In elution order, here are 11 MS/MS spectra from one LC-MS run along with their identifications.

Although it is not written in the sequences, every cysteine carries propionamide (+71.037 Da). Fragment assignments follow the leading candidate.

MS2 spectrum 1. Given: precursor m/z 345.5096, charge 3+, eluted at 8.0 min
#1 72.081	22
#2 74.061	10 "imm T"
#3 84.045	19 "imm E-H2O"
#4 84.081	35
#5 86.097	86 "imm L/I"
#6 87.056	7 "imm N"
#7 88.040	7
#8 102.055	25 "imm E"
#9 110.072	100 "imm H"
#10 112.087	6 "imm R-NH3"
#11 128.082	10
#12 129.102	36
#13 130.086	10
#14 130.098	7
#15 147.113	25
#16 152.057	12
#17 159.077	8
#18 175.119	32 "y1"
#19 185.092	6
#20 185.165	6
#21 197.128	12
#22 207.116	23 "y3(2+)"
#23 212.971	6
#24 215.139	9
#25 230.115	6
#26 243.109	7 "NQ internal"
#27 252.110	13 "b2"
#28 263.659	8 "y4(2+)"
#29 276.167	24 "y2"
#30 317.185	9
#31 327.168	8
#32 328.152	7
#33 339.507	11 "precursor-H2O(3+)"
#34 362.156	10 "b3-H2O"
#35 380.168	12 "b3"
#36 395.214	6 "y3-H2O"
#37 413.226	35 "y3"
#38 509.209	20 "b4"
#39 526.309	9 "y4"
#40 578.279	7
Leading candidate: HNQELHTR 0.99

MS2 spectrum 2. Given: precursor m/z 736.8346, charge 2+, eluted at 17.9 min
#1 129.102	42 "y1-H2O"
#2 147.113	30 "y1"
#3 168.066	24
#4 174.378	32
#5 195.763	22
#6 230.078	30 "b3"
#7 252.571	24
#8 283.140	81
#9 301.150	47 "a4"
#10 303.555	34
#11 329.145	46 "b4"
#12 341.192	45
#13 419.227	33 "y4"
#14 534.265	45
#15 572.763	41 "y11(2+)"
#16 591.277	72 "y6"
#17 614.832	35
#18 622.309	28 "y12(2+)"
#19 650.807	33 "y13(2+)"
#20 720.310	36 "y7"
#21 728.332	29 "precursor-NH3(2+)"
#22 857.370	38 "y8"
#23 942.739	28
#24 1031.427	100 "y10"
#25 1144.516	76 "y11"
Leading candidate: GDGVLSSHEGDQGSK 0.99

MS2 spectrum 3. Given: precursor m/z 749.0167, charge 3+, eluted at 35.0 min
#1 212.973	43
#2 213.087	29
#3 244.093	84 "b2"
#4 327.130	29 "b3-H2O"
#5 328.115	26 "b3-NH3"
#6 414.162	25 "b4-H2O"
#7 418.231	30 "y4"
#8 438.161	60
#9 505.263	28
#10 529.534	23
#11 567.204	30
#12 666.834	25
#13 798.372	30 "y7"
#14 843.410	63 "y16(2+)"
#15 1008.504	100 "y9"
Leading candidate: NETSQPTTSGSFPINEHPSSK 0.90

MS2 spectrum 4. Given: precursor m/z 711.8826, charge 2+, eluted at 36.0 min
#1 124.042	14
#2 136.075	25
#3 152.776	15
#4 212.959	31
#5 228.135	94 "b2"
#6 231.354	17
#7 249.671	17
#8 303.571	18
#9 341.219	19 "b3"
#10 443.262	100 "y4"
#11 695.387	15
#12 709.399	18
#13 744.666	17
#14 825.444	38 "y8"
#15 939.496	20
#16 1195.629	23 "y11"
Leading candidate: VQIEQPDAVPAQK 0.90

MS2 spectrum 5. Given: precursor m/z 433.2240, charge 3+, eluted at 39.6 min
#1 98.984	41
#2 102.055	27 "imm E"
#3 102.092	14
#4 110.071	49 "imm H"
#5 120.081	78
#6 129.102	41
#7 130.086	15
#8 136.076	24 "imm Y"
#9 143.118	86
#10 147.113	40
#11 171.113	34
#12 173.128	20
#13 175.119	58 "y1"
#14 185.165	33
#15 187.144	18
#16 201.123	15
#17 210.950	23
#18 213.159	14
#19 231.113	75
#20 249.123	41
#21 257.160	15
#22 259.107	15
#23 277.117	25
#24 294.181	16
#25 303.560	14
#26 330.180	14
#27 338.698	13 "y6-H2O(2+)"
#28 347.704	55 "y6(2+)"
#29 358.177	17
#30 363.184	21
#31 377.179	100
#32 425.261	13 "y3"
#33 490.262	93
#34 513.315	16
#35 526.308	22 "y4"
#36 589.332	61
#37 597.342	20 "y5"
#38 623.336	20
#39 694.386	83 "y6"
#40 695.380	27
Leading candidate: [-17.0265]-QYESLPATHIR 0.99

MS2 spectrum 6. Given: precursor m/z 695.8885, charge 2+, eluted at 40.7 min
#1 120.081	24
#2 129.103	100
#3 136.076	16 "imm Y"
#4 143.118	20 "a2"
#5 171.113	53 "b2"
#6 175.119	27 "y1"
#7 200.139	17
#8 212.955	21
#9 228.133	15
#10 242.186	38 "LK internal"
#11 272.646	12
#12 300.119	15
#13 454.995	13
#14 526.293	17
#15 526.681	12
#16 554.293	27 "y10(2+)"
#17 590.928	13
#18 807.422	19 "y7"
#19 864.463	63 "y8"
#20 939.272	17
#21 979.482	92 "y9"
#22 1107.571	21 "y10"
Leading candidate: AVLKDGPLTGTYR 0.99

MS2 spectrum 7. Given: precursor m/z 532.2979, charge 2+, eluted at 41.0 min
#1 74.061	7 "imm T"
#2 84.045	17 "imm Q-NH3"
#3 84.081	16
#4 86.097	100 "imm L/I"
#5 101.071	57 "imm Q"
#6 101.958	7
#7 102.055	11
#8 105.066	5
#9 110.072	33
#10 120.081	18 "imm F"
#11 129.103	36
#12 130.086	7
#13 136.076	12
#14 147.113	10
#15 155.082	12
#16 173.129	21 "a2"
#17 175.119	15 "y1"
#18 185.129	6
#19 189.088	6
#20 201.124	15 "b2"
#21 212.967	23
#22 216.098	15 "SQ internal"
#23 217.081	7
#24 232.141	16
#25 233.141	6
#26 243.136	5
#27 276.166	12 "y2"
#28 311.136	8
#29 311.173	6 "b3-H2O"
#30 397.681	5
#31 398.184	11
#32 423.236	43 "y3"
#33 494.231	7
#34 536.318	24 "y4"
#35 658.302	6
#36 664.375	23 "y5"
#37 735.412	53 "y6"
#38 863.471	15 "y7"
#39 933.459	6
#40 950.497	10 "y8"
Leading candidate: LSQAQLFTR 0.99

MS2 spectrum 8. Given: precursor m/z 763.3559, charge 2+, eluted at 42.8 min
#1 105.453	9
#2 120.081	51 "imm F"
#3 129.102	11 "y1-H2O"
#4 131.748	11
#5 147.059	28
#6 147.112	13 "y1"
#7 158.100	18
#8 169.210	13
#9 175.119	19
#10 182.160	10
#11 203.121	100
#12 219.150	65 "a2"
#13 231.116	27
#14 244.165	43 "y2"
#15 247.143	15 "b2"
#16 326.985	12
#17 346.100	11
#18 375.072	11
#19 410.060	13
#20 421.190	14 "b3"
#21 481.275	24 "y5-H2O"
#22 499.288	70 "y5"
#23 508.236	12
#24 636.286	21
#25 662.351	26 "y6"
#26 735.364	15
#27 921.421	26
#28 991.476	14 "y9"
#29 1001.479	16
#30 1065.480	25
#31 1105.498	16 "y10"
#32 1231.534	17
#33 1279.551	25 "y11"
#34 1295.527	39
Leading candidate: FVCNDDVYPGTPK 0.99
Looks chimeric with: MVDDGSGEVQM[+15.9949]WR, 2+, precursor 763.32. Ions: y1 (175.119) | b2 (231.116) | y3 (508.236) | y5 (735.364) | y7 (921.421) | y9 (1065.480) | y11 (1295.527)

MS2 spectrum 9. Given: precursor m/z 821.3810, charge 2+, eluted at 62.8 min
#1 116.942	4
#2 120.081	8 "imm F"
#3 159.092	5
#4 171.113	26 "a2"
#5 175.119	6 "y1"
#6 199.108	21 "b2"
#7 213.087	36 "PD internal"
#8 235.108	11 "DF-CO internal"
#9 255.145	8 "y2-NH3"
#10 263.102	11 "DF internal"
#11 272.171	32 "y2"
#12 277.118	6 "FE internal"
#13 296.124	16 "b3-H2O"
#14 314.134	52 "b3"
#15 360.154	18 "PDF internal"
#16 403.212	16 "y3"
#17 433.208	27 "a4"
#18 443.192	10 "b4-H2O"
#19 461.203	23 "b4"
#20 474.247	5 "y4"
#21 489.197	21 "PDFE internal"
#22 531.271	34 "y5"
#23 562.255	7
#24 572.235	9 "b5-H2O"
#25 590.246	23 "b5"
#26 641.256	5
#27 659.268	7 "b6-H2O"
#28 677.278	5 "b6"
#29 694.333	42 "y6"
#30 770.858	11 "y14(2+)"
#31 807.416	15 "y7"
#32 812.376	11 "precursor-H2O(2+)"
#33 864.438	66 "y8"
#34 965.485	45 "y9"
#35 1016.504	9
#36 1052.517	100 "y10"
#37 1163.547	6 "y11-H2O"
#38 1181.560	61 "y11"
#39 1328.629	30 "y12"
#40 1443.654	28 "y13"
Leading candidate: TPDFESTGLYGAMPR 0.99

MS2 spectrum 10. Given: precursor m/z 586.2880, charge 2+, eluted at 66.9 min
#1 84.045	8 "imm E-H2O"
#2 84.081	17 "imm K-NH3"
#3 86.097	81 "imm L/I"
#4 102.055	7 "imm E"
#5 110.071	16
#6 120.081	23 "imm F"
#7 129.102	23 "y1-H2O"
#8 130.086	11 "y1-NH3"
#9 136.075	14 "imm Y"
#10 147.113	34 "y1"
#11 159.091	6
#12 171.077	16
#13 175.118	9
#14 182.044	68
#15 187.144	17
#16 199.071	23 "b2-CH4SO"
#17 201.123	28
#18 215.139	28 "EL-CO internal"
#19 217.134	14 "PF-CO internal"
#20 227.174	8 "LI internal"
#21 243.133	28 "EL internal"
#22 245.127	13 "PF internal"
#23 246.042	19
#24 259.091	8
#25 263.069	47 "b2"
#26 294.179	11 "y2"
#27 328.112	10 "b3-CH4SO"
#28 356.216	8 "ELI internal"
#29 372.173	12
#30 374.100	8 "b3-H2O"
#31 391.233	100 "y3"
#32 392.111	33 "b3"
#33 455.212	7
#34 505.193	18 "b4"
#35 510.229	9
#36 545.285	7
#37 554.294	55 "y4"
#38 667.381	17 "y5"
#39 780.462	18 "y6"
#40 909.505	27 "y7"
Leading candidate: DM[+15.9949]ELIYPFK 0.99

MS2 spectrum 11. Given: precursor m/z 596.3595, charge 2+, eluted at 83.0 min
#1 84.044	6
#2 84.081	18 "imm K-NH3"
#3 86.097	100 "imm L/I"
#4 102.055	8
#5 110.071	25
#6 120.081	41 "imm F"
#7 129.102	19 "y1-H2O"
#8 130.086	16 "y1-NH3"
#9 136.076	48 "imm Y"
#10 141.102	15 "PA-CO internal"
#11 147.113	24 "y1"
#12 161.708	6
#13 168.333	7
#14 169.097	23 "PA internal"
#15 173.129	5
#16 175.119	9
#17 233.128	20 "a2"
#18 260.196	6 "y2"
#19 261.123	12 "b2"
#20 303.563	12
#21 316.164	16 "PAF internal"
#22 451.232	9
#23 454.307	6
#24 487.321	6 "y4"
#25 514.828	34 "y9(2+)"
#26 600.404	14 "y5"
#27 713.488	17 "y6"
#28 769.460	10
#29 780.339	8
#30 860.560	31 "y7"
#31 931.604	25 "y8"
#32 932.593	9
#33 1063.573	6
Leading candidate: YPAFILNLIK 0.99

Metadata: Material from Bos taurus was analysed. The study asks why Holstein dairy cows with high milk urea concentrations have lower renal clearance of urea, uric acid and creatinine. It compares renal clearance and the kidney cortex and medulla proteome of 9 high-milk-urea cows with 9 low-milk-urea cows kept on the same diet. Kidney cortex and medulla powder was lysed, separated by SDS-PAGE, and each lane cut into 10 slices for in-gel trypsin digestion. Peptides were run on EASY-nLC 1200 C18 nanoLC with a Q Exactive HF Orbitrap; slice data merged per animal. Sample conditions: strain: German Holstein; material: kidney cortex and medulla; medium: total mixed ration, 15% crude protein. Proteolysis: trypsin. Instrument for these spectra: Q Exactive HF.